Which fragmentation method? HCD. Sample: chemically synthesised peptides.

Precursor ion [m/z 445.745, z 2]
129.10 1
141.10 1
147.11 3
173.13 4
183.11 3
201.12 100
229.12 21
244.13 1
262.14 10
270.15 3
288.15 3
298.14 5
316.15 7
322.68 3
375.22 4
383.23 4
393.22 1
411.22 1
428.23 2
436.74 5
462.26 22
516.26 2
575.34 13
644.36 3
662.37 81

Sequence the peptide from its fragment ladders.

For the precursor at m/z 445.745 in charge state 2+, the neutral mass is 889.475 Da.

Reading from the C-terminal end, the y series starts at water plus a proton (19.018):
y1 147.11: +128.09 = K
y2 262.14: +115.03 = D
y3 375.22: +113.08 = L/I
y4 462.26: +87.04 = S
y5 575.34: +113.08 = L/I
y6 662.37: +87.03 = S
MH+ - last y ion: 228.11 = a gap that could be D + L/I, or E + V, or M + P

b series, N-terminal residue first, counted from a proton (1.007):
b2 229.12: +228.11 = a gap that could be D + L/I, or E + V, or M + P
b3 316.15: +87.03 = S
b5 516.26: +200.11 = a gap that could be L/I + S, or T + V
From the end of the b ladder to the whole peptide (MH+, less water): 356.21 = a gap of unknown composition

Sequence with mass gaps: [228.11 Da]SLSLDK. Any L could be I.

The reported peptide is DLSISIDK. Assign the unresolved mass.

228.11 = DL (calculated 228.111)
Whole peptide: calculated 889.476 Da, measured 889.475.

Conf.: near certain
Assigned peaks:
129.10 → y1-H2O
147.11 → y1
201.12 → a2
229.12 → b2
244.13 → y2-H2O
262.14 → y2
288.15 → a3
298.14 → b3-H2O
316.15 → b3
322.68 → y6-H2O^2+
375.22 → y3
411.22 → b4-H2O
436.74 → precursor-H2O^2+
462.26 → y4
516.26 → b5
575.34 → y5
644.36 → y6-H2O
662.37 → y6